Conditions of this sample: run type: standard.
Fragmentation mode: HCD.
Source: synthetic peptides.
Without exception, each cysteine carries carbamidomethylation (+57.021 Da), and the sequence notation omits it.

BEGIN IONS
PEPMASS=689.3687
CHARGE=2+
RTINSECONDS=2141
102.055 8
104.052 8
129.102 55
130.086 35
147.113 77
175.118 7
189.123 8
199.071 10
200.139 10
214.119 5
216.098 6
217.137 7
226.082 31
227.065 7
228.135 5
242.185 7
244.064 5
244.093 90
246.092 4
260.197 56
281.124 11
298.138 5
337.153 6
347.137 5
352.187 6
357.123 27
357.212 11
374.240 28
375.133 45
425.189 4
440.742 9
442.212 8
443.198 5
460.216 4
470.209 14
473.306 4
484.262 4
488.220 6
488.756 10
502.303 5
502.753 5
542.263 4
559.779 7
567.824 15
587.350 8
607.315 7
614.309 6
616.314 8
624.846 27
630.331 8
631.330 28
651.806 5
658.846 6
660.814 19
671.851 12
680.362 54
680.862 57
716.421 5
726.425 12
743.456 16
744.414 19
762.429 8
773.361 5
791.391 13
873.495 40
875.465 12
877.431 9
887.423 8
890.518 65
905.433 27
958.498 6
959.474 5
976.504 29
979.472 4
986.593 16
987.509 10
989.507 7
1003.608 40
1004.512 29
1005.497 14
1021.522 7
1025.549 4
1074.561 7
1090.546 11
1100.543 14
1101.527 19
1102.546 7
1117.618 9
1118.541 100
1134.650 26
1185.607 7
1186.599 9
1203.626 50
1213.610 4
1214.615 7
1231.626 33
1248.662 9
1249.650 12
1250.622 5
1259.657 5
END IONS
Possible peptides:
1. ENMIFRNVNLK: 99%
Modified residues: none
Error: -0.4 ppm
Share of listed intensity explained: 79%
Order taken from the database: none
Assignments:
102.055	a(1)
104.052	Imm-M
129.102	y(1)-H2O
130.086	y(1)-NH3
147.113	y(1)
200.139	NL-CO internal
214.119	NV internal
216.098	a(2)
226.082	b(2)-H2O
227.065	b(2)-NH3
228.135	NL internal
242.185	y(2)-H2O
244.093	b(2)
246.092	NM internal
260.197	y(2)
347.137	a(3)
357.123	b(3)-H2O
357.212	y(3)-NH3
374.240	y(3)
375.133	b(3)
470.209	b(4)-H2O
473.306	y(4)
484.262	RNVN internal
488.220	b(4)
502.303	y(8)²⁺
502.753	b(8)²⁺
559.779	b(9)²⁺
567.824	y(9)²⁺
587.350	y(5)
607.315	b(10)-H2O²⁺
616.314	b(10)²⁺
624.846	y(10)²⁺
680.362	precursor-H2O²⁺
680.862	precursor-NH3²⁺
726.425	y(6)-NH3
743.456	y(6)
791.391	b(6)
873.495	y(7)-NH3
877.431	a(7)
887.423	b(7)-H2O
890.518	y(7)
905.433	b(7)
976.504	a(8)
986.593	y(8)-NH3
1003.608	y(8)
1004.512	b(8)
1090.546	a(9)
1100.543	b(9)-H2O
1101.527	b(9)-NH3
1117.618	y(9)-NH3
1118.541	b(9)
1134.650	y(9)
1203.626	a(10)
1213.610	b(10)-H2O
1214.615	b(10)-NH3
1231.626	b(10)